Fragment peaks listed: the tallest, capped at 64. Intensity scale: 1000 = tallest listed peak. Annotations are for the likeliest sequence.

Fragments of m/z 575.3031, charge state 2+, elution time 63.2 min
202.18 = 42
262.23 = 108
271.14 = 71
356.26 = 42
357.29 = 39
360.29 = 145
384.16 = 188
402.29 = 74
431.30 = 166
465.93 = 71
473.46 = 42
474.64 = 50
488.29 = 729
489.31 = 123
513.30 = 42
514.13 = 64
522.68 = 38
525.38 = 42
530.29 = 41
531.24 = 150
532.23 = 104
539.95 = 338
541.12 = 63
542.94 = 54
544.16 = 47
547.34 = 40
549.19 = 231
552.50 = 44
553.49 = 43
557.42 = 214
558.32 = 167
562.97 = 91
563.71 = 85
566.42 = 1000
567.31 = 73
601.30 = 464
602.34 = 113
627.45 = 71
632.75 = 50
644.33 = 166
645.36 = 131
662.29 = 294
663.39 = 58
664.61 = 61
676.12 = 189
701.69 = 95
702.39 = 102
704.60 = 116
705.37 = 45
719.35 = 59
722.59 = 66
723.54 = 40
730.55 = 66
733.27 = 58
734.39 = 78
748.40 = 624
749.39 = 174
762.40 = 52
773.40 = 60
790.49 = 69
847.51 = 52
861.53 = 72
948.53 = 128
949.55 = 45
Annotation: 360.29 [y3], 431.30 [y4], 488.29 [y5], 601.30 [y6], 748.40 [y7], 861.53 [y8], 948.53 [y9], 202.18 [b2], 402.29 [b4], 549.19 [b5], 662.29 [b6], 719.35 [b7], 790.49 [b8], 271.14 [b3-H2O], 384.16 [b4-H2O], 531.24 [b5-H2O], 644.33 [b6-H2O], 702.39 [b7-NH3], 773.40 [b8-NH3], 762.40 [a8], 566.42 [parent-H2O^2+], 489.31 [y5 iso1], 602.34 [y6 iso1], 663.39 [b6 iso1], 749.39 [y7 iso1], 949.55 [y9 iso1]
Interpretation: SNSLFLGANAR (confidence 99%)
Formula: C49H80N16O16
Precursor error: -1.9 ppm
Explained intensity: 64%
Cleavages seen: 7 of 10
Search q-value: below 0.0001

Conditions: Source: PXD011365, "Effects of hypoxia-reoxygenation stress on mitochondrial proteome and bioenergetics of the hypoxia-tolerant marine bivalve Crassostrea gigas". The sample was obtained from Magallana gigas. Conditions of this sample: material: gill mitochondria; extract: phosphoprotein-enriched mitochondrial proteins. Protein digestion was performed with trypsin. Dissociation method: CID. Fragment m/z values are accurate only to about 0.5.